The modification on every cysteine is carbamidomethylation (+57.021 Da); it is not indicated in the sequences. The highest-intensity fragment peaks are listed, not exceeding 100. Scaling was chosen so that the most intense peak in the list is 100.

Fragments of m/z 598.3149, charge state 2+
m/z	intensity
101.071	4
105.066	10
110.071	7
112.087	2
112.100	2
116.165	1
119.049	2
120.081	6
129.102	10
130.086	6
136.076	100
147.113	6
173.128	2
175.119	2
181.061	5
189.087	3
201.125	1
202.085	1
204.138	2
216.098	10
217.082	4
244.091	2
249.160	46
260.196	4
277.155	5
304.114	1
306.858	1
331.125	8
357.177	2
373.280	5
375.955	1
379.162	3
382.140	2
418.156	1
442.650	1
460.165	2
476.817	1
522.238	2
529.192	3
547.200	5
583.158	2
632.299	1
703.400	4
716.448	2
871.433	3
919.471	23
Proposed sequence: YISESNELLK
ID confidence: near certain
Formula: C53H86N12O19 | Calculated mass: 1194.6132 Da | Precursor mass error: +1.7 ppm | Matched intensity: 78% | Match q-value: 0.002
Peaks accounted for:
ion	m/z
y1-H2O	129.10
y1-NH3	130.09
imm. Y	136.08
y1	147.11
internal-IS-CO	173.13
internal-SE-CO	189.09
internal-IS	201.13
internal-NE-CO	216.10
internal-SE	217.08
internal-NE	244.09
a2	249.16
y2	260.20
b2	277.16
internal-SES	304.11
internal-ESN	331.13
internal-NEL	357.18
y3	373.28
internal-SESN	418.16
internal-ESNE	460.17
y6	703.40
y8	919.47

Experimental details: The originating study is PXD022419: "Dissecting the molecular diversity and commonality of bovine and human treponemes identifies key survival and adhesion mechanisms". Experimental condition: organism: Treponema pedis; material: cell pellet. Peptides were produced with trypsin as the protease. Instrument of acquisition: Q Exactive.